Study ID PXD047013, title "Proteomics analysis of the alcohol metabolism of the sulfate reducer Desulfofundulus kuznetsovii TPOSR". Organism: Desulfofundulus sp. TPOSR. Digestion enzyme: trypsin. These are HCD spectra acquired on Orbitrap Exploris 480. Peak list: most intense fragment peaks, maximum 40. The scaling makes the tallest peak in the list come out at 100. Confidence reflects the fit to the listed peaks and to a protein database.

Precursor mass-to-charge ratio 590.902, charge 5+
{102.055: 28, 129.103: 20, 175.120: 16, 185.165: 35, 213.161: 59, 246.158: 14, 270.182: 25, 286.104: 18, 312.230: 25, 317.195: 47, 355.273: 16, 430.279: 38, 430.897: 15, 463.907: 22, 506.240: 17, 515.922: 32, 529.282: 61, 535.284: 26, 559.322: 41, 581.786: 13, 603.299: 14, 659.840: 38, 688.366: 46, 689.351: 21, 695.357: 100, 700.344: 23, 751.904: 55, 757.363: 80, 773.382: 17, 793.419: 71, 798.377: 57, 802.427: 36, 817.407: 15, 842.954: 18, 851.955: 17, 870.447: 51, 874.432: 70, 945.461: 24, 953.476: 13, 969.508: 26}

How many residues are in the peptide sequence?
Its length is 27 residues.

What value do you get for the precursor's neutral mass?
2949.474 Da; that is (m/z − 1.00728) times 5.

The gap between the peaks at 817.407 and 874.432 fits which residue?
A residue mass of 57.021, that of glycine (G), matches the observed gap of 57.025.

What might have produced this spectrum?
* HDKRFEHPTGIAITVSDTAGEEEIAAR, almost certain, 99%

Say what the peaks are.
695.357 (b12++), 793.419 (b14-H2O++), 874.432 (y8), 751.904 (b13++), 317.195 (y3), 688.366 (y6), 559.322 (y5), 430.279 (y4), 659.840 (b11++), 802.427 (b14++), 102.055 (Imm-E), 535.284 (b14+++), 945.461 (y9), 463.907 (b12+++), 842.954 (b15-H2O++), 851.955 (b15++), 175.120 (y1), 817.407 (y7), 246.158 (y2), 603.299 (b10++)